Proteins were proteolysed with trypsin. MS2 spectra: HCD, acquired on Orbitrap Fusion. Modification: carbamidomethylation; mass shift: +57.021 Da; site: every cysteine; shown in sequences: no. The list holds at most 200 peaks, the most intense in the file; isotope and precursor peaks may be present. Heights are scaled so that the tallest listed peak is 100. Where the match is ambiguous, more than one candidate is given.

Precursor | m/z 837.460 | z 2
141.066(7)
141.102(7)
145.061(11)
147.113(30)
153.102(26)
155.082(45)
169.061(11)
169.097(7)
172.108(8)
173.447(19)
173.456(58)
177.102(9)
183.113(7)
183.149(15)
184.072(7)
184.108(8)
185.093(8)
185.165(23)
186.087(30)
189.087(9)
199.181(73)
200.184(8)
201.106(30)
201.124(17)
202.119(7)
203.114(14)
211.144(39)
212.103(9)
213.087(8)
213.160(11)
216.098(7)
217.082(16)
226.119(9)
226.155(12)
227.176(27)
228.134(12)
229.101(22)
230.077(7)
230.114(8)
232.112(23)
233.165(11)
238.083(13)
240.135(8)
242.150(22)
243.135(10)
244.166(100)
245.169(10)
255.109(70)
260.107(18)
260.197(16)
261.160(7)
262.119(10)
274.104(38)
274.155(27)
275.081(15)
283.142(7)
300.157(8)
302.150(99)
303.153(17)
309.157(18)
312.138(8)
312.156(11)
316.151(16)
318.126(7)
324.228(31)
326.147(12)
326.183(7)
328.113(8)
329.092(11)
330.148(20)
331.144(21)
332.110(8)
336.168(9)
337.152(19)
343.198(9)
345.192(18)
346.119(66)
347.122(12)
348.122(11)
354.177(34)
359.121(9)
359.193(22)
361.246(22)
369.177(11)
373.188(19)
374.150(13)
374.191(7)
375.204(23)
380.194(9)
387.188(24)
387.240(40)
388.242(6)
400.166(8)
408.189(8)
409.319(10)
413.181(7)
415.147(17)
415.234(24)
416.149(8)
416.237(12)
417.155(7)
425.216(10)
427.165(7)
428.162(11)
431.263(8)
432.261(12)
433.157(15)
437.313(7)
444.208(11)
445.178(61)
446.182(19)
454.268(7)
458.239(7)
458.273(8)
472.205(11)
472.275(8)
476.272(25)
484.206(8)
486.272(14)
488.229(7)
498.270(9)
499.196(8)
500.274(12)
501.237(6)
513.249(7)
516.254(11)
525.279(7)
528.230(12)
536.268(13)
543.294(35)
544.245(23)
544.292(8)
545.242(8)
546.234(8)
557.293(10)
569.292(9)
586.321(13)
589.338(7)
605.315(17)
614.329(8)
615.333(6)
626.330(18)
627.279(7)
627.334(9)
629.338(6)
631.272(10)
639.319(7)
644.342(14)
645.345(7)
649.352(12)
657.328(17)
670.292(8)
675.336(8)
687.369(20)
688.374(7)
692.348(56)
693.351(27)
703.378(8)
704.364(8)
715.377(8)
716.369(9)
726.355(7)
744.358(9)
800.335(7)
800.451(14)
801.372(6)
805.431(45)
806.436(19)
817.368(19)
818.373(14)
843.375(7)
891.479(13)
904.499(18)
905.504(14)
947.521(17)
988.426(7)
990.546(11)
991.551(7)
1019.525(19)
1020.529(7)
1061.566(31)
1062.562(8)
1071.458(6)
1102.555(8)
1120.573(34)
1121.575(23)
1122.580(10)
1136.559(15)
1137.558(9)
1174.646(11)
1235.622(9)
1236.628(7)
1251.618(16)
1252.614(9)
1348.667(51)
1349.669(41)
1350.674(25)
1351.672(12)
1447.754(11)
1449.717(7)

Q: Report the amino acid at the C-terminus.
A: K (lysine).

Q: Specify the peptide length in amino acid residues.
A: Its length is 15 residues.

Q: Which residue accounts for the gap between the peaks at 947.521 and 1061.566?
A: gap=114.045; residue=asparagine (N); residue mass=114.043

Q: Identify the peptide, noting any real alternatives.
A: LLSGEINFLTNIDPK
Chance of being right: 0.99

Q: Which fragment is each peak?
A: y1+ 147.113, a2+ 199.181, a2+ 13C 200.184, y2-H2O+ 226.155, b2+ 227.176, y2+ 244.166, y2+ 13C 245.169, y3+ 359.193, y4-H2O+ 454.268, y4+ 472.275, b5+ 500.274, y5-NH3+ 569.292, y5+ 586.321, y6+ 687.369, y6+ 13C 688.374, y13-H2O++ 715.377, y7+ 800.451, y8+ 947.521, y9+ 1061.566, y9+ 13C 1062.562, y10+ 1174.646, y13+ 1447.754
Probable co-eluting peptide: ANCVAPGFIQTPMTDVLSEDTIK (3+, m/z 836.41): b2+ 186.087, y2+ 260.197, b3+ 346.119, y3+ 361.246, y4+ 476.272, y5+ 605.315, y6+ 692.348, y7+ 805.431, b8+ 817.368, y8+ 904.499, y9+ 1019.525, y10+ 1120.573, y11+ 1251.618, y12+ 1348.667, y13+ 1449.717